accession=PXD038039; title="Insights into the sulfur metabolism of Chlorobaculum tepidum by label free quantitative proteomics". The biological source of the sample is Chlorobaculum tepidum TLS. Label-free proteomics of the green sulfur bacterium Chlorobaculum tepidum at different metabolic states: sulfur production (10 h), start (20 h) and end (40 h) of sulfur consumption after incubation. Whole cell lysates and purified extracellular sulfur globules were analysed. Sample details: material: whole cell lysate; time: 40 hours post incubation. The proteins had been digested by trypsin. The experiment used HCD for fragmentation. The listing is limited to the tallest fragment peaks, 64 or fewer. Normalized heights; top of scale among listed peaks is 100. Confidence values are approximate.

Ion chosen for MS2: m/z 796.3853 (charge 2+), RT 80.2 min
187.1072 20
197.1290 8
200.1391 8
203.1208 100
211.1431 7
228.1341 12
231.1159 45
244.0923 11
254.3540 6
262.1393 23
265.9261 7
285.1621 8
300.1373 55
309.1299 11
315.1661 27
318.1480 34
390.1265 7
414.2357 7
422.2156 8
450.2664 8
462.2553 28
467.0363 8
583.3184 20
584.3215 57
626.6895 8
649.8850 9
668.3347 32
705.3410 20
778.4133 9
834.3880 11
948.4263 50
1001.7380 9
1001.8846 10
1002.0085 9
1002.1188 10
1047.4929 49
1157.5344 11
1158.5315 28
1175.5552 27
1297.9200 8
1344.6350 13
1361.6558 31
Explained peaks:
- y2 +DK, 262.1393
- y4 +SI, 462.2553
- y6 +NE, 705.3410
- y7 +E, 834.3880
- y8 +N, 948.4263
- y9 +V, 1047.4929
- y10 +Q, 1175.5552
- y12 +SV, 1361.6558
- b2 +MV, 231.1159
- b3 +S, 318.1480
- y10-H2O, 1157.5344
- y10-NH3, 1158.5315
- y12-NH3, 1344.6350
- b3-H2O, 300.1373
- a2, 203.1208
- internal VS, 187.1072
- internal VQ-CO, 200.1391
- internal VQ, 228.1341
- internal NE, 244.0923
- internal SVQ, 315.1661
- internal VSVQ, 414.2357
Top candidate: MVSVQVNENESIDK
ID confidence: 0.99
Elemental formula: C65H110N18O26S
Calculated monoisotopic mass: 1590.7559 Da
Intensity explained: 70%
Bonds covered: 9 of 13
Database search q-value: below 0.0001
Measured neutral mass: 1590.756 Da
Order taken from the database: M1-V2, N9-E10, S11-I12, D13-K14